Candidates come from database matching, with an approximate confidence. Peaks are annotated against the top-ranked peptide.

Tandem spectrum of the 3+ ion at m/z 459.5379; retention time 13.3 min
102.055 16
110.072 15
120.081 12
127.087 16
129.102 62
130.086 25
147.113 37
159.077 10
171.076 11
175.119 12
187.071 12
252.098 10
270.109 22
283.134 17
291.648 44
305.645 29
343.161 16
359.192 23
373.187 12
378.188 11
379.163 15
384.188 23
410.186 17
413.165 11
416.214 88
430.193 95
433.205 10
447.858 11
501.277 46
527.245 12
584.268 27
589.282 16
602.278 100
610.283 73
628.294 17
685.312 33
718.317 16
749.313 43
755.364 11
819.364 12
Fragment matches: 147.113 is y1, 359.192 is y3, 416.214 is y4, 602.278 is y6, 749.313 is y7, 430.193 is b4, 527.245 is b5, 628.294 is b6, 129.102 is y1-H2O, 130.086 is y1-NH3, 584.268 is y6-H2O, 685.312 is y7-CH4SO, 413.165 is b4-NH3, 610.283 is b6-H2O, 305.645 is b6-H2O++, 379.163 is b7-H2O++, 159.077 is internal-AD-CO, 187.071 is internal-AD, 270.109 is internal-GPD, 102.055 is Imm-E
Top candidate: KADDPTM(+15.99)GEGPDK
Confidence in the match: very strong, 99%
Molecular formula: C55H89N15O24S; Share of listed intensity explained: 69%; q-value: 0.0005; Species: Homo sapiens; Specificity: one end was not made by the enzyme; Residues whose order the peaks leave open: K1-D4, G8-E9, P11-D12

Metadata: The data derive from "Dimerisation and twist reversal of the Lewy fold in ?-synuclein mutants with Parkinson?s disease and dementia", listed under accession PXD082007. Source organism: Homo sapiens. The sample: material: brain; extract: sarkosyl-insoluble fraction; clinical group: Parkinson's disease; method: label-free LC-MS/MS, Q Exactive Plus. Protease used: trypsin. Ion dissociation was performed by HCD.